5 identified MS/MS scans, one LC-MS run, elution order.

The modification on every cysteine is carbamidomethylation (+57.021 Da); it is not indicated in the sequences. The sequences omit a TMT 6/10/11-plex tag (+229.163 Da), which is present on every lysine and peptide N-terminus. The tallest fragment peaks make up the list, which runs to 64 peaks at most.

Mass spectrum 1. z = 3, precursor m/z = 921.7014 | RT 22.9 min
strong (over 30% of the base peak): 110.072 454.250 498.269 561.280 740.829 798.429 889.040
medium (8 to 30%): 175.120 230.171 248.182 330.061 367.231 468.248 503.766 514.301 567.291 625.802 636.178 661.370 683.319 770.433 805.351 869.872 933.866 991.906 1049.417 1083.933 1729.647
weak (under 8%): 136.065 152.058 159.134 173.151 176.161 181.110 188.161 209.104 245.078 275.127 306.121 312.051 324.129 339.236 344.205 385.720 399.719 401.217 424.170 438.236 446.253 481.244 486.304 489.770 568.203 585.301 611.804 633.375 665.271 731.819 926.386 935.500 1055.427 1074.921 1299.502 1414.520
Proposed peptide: HFFHHADEDDEEEDDS(ph)PPER with an M+1 precursor
Confidence: almost certain, 99%
Lower-ranked matches: none
Modifications: phosphorylation on S16
Molecular formula: C111[13C]4H158N30[15N]O47P
Theoretical neutral mass: 2761.0769 Da
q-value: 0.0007
Neutral mass: 2762.082 Da (M+1 peak)
Labelled peaks: 110.072 = immonium H, 175.120 = y1, 181.110 = HA-CO internal, 209.104 = HA internal, 230.171 = tag ion, 245.078 = DE internal, 275.127 = HH internal, 339.236 = a1, 367.231 = b1, 399.719 = b4++, 401.217 = y3, 468.248 = b5++, 481.244 = y4-NH3, 486.304 = a2, 498.269 = y4, 503.766 = b6++, 514.301 = b2, 561.280 = b7++, 567.291 = y5-H3PO4, 568.203 = y9-H2O++, 625.802 = b8++, 633.375 = a3, 661.370 = b3, 665.271 = y5, 683.319 = b9++, 731.819 = b10-H2O++, 740.829 = b10++, 770.433 = a4, 798.429 = b4, 805.351 = b11++, 869.872 = b12++, 926.386 = y8-H3PO4, 991.906 = b14++, 1049.417 = b15++, 1055.427 = y9-H3PO4, 1083.933 = b16-H3PO4++, 1299.502 = y11-H3PO4, 1414.520 = y12-H3PO4, 1729.647 = y15-H3PO4

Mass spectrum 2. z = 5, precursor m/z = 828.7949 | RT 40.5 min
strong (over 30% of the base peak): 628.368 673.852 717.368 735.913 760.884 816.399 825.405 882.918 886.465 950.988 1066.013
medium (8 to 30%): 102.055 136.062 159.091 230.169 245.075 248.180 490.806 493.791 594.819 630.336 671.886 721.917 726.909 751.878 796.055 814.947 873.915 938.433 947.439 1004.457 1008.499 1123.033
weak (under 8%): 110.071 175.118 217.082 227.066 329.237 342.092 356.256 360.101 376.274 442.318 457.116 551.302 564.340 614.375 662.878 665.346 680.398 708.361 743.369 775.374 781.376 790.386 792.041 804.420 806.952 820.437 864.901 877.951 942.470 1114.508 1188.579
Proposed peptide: VLLRPGDFQSQWDEDDNEDESSSASDVMSHKR with an M+2 precursor
Confidence: almost certain, 98%
Lower-ranked matches: none
Modifications: only the fixed ones
Molecular formula: C168[13C]8H271N47[15N]2O64S
Theoretical neutral mass: 4136.9387 Da
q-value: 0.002
Neutral mass: 4138.938 Da (M+2 peak)
Labelled peaks: 102.055 = immonium E, 110.071 = immonium H, 159.091 = immonium W, 175.118 = y1, 217.082 = ES internal, 227.066 = DE-H2O internal, 230.169 = tag ion, 245.075 = DE internal, 329.237 = b1, 342.092 = DED-H2O internal, 356.256 = b4++, 360.101 = DED internal, 442.318 = b2, 490.806 = b7++, 493.791 = y6++, 551.302 = y7++, 564.340 = b8++, 594.819 = y8++, 628.368 = b9++, 630.336 = y9++, 662.878 = b10-H2O++, 665.346 = y10-NH3++, 671.886 = b10++, 673.852 = y10++, 708.361 = y11-H2O++, 717.368 = y11++, 726.909 = b11-H2O++, 735.913 = b11++, 751.878 = y12-H2O++, 760.884 = y12++, 816.399 = y13-H2O++, 820.437 = b12-NH3++, 825.405 = y13++, 873.915 = y14-H2O++, 877.951 = b13-NH3++, 882.918 = y14++, 886.465 = b13++, 938.433 = y15-H2O++, 942.470 = b14-NH3++, 947.439 = y15++, 950.988 = b14++, 1004.457 = y16++, 1008.499 = b15++, 1066.013 = b16++, 1123.033 = b17++

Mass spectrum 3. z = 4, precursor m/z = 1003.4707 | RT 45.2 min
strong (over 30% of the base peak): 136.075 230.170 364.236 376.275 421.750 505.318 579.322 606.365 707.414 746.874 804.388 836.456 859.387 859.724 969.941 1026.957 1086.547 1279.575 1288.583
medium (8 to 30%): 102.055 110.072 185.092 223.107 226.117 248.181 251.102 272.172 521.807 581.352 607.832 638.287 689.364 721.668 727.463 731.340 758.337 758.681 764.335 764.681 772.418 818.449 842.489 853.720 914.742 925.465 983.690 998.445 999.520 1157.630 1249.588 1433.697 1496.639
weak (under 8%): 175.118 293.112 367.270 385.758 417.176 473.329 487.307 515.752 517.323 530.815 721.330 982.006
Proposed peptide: RLLDDISN(deam)GYDDSEDGGHTLGDPSYSYETTEK with an M+2 precursor
Confidence: highly likely, 90%
Lower-ranked matches: none
Modifications: deamidation on N8
Molecular formula: C165[13C]8H260N40[15N]2O67
Theoretical neutral mass: 4007.8438 Da
Neutral mass: 4009.854 Da (M+2 peak)
Labelled peaks: 102.055 = immonium E, 110.072 = immonium H, 136.075 = immonium Y, 185.092 = PS internal, 223.107 = SY-CO internal, 230.170 = tag ion, 251.102 = SY internal, 293.112 = YE internal, 364.236 = b4++, 376.275 = y1, 421.750 = b5++, 487.307 = y2-H2O, 505.318 = y2, 521.807 = b7++, 579.322 = b8++, 606.365 = y3, 607.832 = b9++, 689.364 = b10++, 707.414 = y4, 727.463 = b4, 746.874 = b11++, 764.335 = b19+++, 804.388 = b12++, 818.449 = y5-H2O, 836.456 = y5, 842.489 = b5, 859.387 = b22+++, 859.724 = b22+++ M+1, 969.941 = b15++, 998.445 = b16++, 999.520 = y6, 1026.957 = b17++, 1086.547 = y7, 1157.630 = b8, 1279.575 = b22-H2O++, 1288.583 = b22++, 1433.697 = y10

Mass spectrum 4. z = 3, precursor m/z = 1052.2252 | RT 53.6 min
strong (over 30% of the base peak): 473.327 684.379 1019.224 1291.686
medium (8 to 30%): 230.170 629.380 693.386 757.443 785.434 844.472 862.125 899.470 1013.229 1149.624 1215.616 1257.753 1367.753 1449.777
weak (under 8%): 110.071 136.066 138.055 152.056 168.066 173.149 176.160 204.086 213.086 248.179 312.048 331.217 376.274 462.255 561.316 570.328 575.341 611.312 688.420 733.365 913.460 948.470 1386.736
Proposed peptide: TMIIS(ph)PERLDPFADGGKTPDPK with an M+2 precursor
Confidence: highly likely, 90%
Lower-ranked matches: none
Modifications: phosphorylation on S5
Molecular formula: C129[13C]12H230N30[15N]3O43PS
Theoretical neutral mass: 3151.6597 Da
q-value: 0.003
Neutral mass: 3153.654 Da (M+2 peak)
Labelled peaks: 213.086 = DP internal, 230.170 = tag ion, 331.217 = b1, 376.274 = y1, 462.255 = b2, 473.327 = y2, 570.328 = b8-H3PO4++, 575.341 = b3, 611.312 = PERLD internal, 629.380 = y8++, 684.379 = b10-H3PO4++, 688.420 = b4, 733.365 = b10++, 757.443 = b5-H3PO4, 844.472 = y12++, 899.470 = b14-H3PO4++, 1149.624 = y17++, 1257.753 = y8, 1291.686 = b20-H3PO4++, 1367.753 = b10-H3PO4

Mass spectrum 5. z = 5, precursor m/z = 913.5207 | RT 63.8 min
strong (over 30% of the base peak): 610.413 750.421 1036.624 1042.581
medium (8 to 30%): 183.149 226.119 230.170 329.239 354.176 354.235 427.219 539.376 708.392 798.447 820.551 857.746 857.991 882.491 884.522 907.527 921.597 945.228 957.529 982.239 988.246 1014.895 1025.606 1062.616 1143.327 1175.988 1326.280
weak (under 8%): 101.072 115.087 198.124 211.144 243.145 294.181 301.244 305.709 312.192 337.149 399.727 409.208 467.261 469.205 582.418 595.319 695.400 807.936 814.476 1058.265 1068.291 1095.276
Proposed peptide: VPLAPITDPQQLQLS(ph)PLKGLSLVDKENTPPALSGTR with an M+2 precursor
Confidence: highly likely, 85%
Lower-ranked matches: none
Modifications: phosphorylation on S15
Molecular formula: C193[13C]12H346N48[15N]3O62P
Theoretical neutral mass: 4560.5541 Da
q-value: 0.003
Neutral mass: 4562.567 Da (M+2 peak)
Labelled peaks: 101.072 = immonium Q, 183.149 = PL-CO internal, 198.124 = PQ-CO internal, 211.144 = PL internal, 226.119 = PQ internal, 230.170 = tag ion, 294.181 = PIT-H2O internal, 301.244 = a1, 312.192 = PIT internal, 329.239 = b1, 354.176 = PQQ internal, 399.727 = y8++, 427.219 = PITD internal, 467.261 = PQQL internal, 469.205 = DPQQ internal, 539.376 = b3, 582.418 = a4, 595.319 = PQQLQ internal, 610.413 = b4, 750.421 = y12++, 798.447 = y8, 807.936 = y13++, 814.476 = y19+++, 820.551 = b6, 884.522 = y21+++, 921.597 = b7, 957.529 = y16++, 1036.624 = b8, 1042.581 = y18++, 1058.265 = y25+++, 1175.988 = y28+++, 1326.280 = y21++

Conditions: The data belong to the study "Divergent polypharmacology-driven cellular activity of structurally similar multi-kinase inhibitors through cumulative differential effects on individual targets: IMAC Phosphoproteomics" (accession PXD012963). Organism of origin: Homo sapiens. Experimental condition: strain: NCI-H1155; material: cells; health: lung cancer cell line; dose: 1 µM; time: 3 h; extract: IMAC phosphopeptide enrichment; tmt channels: DMSO vehicle, foretinib, cabozantinib (duplicates each). Protease used: trypsin. The instrument was Q Exactive.